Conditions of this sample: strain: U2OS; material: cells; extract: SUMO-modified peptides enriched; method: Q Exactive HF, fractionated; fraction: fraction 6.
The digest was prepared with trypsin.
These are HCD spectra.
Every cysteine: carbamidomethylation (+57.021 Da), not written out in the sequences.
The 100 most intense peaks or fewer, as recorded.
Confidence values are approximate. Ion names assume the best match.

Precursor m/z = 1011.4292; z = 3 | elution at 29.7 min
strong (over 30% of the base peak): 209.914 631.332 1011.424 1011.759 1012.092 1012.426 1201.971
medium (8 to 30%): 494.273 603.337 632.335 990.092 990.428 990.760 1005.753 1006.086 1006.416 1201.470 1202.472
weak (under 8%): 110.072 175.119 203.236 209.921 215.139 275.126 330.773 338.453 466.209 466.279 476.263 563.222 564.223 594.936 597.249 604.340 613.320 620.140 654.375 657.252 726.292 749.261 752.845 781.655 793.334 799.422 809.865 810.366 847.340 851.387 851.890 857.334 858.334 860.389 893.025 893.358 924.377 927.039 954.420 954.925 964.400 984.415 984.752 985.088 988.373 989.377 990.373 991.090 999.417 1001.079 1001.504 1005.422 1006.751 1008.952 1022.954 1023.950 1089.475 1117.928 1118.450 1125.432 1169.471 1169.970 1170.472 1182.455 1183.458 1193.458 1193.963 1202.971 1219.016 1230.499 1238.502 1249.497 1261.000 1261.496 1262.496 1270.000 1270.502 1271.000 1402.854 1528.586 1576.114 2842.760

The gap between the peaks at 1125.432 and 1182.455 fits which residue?
Spacing 57.023 -> glycine (G), residue mass 57.021.

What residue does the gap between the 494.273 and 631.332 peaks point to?
Observed 137.059, residue mass 137.059, matched to histidine (H).

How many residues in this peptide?
28 residues.

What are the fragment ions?
110.072 (H immonium), 175.119 (y1), 215.139 (internal-LT), 275.126 (internal-HH), 466.209 (y4), 466.279 (a5), 476.263 (b5-H2O), 494.273 (b5), 563.222 (y9²⁺), 597.249 (y5), 603.337 (a6), 604.340 (a6 iso1), 613.320 (b6-H2O), 631.332 (b6), 632.335 (b6 iso1), 657.252 (y11²⁺), 726.292 (y6), 752.845 (b15²⁺), 793.334 (y7-CH4SO), 799.422 (b8), 809.865 (b16²⁺), 810.366 (b16²⁺ iso1), 851.387 (b17-H2O²⁺), 851.890 (b17-H2O²⁺ iso1), 857.334 (y7), 858.334 (y7 iso1), 860.389 (b17²⁺), 924.377 (y8-CH4SO), 954.420 (b19²⁺), 954.925 (b19²⁺ iso1), 988.373 (y8), 989.377 (y8 iso1), 990.092 (parent-CH4SO³⁺), 990.373 (y8 iso2), 990.428 (parent-CH4SO³⁺ iso1), 990.760 (parent-CH4SO³⁺ iso2), 991.090 (parent-CH4SO³⁺ iso3), 1001.504 (b10), 1005.422 (parent-H2O³⁺), 1005.753 (parent-NH3³⁺), 1006.086 (parent-NH3³⁺ iso1), 1006.416 (parent-NH3³⁺ iso2), 1006.751 (parent-NH3³⁺ iso3), 1011.424 (parent³⁺), 1011.759 (parent³⁺ iso1), 1012.092 (parent³⁺ iso2), 1012.426 (parent³⁺ iso3), 1022.954 (b20²⁺), 1118.450 (y10-CH4SO), 1125.432 (y9), 1169.471 (y22-CH4SO²⁺), 1169.970 (y22-CH4SO²⁺ iso1), 1170.472 (y22-CH4SO²⁺ iso2), 1182.455 (y10), 1183.458 (y10 iso1), 1201.470 (y22²⁺), 1201.971 (y22²⁺ iso1), 1202.472 (y22²⁺ iso2), 1202.971 (y22²⁺ iso3), 1249.497 (y11-CH4SO), 1261.000 (y23-H2O²⁺), 1261.496 (y23-NH3²⁺), 1270.000 (y23²⁺), 1270.502 (y23²⁺ iso1), 1271.000 (y23²⁺ iso2), 1528.586 (y13)

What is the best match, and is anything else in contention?
AALTHHPAAMSNGNMNTMGHMMEMM(+15.99)GSR, strong, 95% or AALTHHPAAMSNGNMNTMGHMMEM(+15.99)MGSR, very weak, 5%
The peaks do not settle the modification site.

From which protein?
Cyclic AMP-responsive element-binding protein 5 (CREB5, Q02930), residues 238 to 265.

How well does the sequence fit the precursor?
m/z (calc) = 1011.4230; error = +6.1 ppm.